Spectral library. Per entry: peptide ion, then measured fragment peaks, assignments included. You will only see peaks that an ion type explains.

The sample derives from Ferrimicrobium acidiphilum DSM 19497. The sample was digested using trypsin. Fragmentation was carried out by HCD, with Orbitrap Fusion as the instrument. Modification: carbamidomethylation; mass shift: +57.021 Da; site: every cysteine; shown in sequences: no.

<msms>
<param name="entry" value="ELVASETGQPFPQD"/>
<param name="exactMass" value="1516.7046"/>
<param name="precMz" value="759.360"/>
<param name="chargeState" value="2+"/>
<mz_values>359.1562 226.1184 603.2791 243.1336 342.1297 897.4373 262.1024 915.4419 342.2016 324.1936 215.1387 395.2311 413.2369 506.2284 611.3035 198.1225 244.0930</mz_values>
<intensity_values>999 250 196 125 100 86 81 76 63 62 62 49 38 37 37 34 32</intensity_values>
<assignment>"y3" "int(QP)" "y5" "b2" "y3-NH3" "b9-H2O" "y2" "b9" "b3" "b3-H2O" "a2" "b4-H2O" "b4" "y4" "b6-H2O" "int(QP-CO)" "y2-H2O"</assignment>
</msms>
How sure: 0.99

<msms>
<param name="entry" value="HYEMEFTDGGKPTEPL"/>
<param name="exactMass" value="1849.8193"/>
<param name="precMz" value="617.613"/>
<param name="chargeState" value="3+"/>
<mz_values>229.1549 690.2578 837.3283 811.8484 913.4659 803.3433 798.4406 328.1508 301.1303 802.8458 561.2168 920.3715 460.6858 1167.4352 1014.5046 938.3731 556.2994</mz_values>
<intensity_values>999 574 430 355 304 247 182 173 171 149 145 140 133 129 129 92 89</intensity_values>
<assignment>"y2" "b5" "b6" "b14(2+)" "y9" "b14-NH3(2+)" "y8" "int(PTE)" "b2" "b14-H2O(2+)" "b4" "b7-H2O" "b7-H2O(2+)" "b10" "y10" "b7" "y5"</assignment>
</msms>
How sure: 0.99

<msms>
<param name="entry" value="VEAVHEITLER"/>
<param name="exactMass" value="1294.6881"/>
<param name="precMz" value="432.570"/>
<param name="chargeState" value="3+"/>
<mz_values>449.2447 760.4232 589.8144 598.8188 897.4791 631.3790 518.2947 201.1233 534.2979 437.2166 498.7761 175.1183 308.1733 229.1185 267.1093 417.2472</mz_values>
<intensity_values>999 678 522 429 410 368 365 356 302 130 117 95 93 89 84 79</intensity_values>
<assignment>"y7(2+)" "y6" "y10-H2O(2+)" "y10(2+)" "y7" "y5" "y4" "a2" "y9(2+)" "int(EAVH)" "y8(2+)" "y1" "int(AVH)" "b2" "int(HE)" "y3"</assignment>
</msms>
How sure: 0.99